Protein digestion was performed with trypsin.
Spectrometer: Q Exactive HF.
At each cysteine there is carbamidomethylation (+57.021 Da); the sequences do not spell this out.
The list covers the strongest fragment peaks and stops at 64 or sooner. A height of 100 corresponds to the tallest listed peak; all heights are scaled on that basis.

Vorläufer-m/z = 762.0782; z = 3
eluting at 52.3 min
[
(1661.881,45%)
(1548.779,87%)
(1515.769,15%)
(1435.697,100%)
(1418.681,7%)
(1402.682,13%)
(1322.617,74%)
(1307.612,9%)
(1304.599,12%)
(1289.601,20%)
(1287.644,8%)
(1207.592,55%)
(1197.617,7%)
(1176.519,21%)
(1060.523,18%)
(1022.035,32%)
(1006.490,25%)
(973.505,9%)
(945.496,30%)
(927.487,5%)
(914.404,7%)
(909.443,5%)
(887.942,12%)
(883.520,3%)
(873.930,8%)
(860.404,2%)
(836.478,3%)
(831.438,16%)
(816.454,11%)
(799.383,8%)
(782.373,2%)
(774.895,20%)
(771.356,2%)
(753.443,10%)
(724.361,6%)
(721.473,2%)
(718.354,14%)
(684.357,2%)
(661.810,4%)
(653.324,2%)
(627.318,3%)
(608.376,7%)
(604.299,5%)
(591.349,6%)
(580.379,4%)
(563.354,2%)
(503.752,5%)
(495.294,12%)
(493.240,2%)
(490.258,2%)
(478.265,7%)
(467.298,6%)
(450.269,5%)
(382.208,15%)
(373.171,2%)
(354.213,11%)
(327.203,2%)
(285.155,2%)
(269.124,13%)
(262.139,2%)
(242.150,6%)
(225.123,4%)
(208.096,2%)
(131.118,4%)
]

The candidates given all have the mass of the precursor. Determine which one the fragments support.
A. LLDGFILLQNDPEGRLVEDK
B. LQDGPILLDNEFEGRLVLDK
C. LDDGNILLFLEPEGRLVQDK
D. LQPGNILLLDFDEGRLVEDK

D = LQPGNILLLDFDEGRLVEDK. Matched fragment ions of the b and y series: 4 for A, 3 for B, 1 for C and 17 for D.

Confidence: 0.99
Matched peaks:
262.14	y2
816.45	y7
945.50	y8
1060.52	y9
1207.59	y10
604.30	y10²⁺
1322.62	y11
661.81	y11²⁺
1435.70	y12
718.35	y12²⁺
1548.78	y13
774.90	y13²⁺
1661.88	y14
831.44	y14²⁺
973.51	y17²⁺
1022.04	y18²⁺
242.15	b2
373.17	y3-H2O
927.49	y8-H2O
1304.60	y11-H2O
1418.68	y12-NH3
225.12	b2-NH3
493.24	b5-NH3
269.12	int(PGN)
285.16	int(GNI)
382.21	int(PGNI)
495.29	int(PGNIL)
608.38	int(PGNILL)